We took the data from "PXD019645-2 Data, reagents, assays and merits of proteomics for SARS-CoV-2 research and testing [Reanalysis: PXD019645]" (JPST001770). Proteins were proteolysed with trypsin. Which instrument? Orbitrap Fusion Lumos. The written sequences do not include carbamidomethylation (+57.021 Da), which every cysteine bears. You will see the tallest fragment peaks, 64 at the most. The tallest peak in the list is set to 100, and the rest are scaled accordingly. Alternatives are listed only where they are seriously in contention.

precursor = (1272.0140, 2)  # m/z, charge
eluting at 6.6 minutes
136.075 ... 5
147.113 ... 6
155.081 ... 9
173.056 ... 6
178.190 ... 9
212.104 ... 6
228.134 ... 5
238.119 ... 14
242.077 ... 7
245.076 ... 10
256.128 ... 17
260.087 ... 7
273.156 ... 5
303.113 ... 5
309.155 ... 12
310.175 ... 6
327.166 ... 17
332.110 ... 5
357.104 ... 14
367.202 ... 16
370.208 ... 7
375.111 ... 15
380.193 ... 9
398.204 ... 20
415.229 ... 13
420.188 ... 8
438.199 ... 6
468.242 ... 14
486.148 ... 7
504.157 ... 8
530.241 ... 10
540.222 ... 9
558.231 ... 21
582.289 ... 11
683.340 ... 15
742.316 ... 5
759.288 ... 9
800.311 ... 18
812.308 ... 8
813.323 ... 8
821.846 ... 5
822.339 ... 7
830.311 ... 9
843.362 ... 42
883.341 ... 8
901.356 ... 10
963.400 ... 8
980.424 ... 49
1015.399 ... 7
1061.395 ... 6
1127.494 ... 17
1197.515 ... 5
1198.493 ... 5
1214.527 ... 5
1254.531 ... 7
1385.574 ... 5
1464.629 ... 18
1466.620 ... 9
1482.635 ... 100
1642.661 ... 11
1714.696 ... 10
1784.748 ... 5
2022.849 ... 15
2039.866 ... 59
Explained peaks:
mz,ion
1482.635,y13
2039.866,y19
980.424,y8
843.362,y7
558.231,internal PGTAAC
398.204,internal PGTAA
1464.629,y13-H2O
1127.494,y9
256.128,internal PGT
327.166,internal PGTA
367.202,y3
375.111,b4
683.340,y6
2022.849,y19-NH3
357.104,b4-H2O
238.119,internal PGT-H2O
468.242,y4
1642.661,y14
582.289,y5
245.076,internal DE
901.356,b10
155.081,internal PG
759.288,b8
830.311,b9
812.308,b9-H2O
883.341,b10-H2O
813.323,y14-NH3(2+)
504.157,b5
963.400,y8-NH3
242.077,b3-H2O
260.087,b3
1254.531,y11-NH3
486.148,b5-H2O
310.175,y2
173.056,b2
1061.395,b11
147.113,y1
212.104,internal PN
303.113,internal AAC
1197.515,y10-NH3
1214.527,y10
1385.574,y12
332.110,internal SDE
821.846,y14(2+)
136.075,Y immonium
1784.748,y16
Peptide call: DGSDEPGTAACPNGSFHCTNTGYK (very high, 99%)
Modified residues: only the fixed ones
Formula: C103H151N31O41S2
Calculated mass: 2542.0125 Da
Precursor error: +0.4 ppm
Intensity explained: 82%